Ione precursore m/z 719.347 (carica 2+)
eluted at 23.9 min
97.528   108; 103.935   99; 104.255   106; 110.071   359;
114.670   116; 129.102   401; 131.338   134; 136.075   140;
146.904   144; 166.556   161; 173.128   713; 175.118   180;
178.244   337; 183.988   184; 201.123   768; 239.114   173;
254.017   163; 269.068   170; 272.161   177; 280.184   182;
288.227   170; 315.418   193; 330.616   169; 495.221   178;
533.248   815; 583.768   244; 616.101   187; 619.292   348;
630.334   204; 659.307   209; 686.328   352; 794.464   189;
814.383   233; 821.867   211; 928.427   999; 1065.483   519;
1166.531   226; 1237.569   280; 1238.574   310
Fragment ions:
175.118 → y1+
686.328 → y5+
814.383 → y6+
928.427 → y7+
1065.483 → y8+
533.248 → y8++
1166.531 → y9+
583.768 → y9++
1237.569 → y10+
619.292 → y10++
201.123 → b2+
272.161 → b3+
173.128 → a2+
239.114 → TH internal
110.071 → immonium H
136.075 → immonium Y
1238.574 → y10+ iso1
Call: SIATHNQYNSFR (very strong)
Chemical formula: C62H92N20O20; Backbone bonds with an ion: 7 of 11; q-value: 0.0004; Neutral mass: 1436.679 Da; Termini: one end was not made by the enzyme

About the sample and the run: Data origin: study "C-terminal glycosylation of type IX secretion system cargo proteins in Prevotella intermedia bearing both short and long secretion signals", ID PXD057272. Species sampled: Prevotella intermedia ATCC 25611 = DSM 20706. Conditions of this sample: strain: ATCC 25611; medium: brain-heart infusion and tryptic soy broth with hemin, vitamin K and cysteine; time: 24 h growth. Digested with trypsin. Data were collected on Orbitrap Fusion Lumos.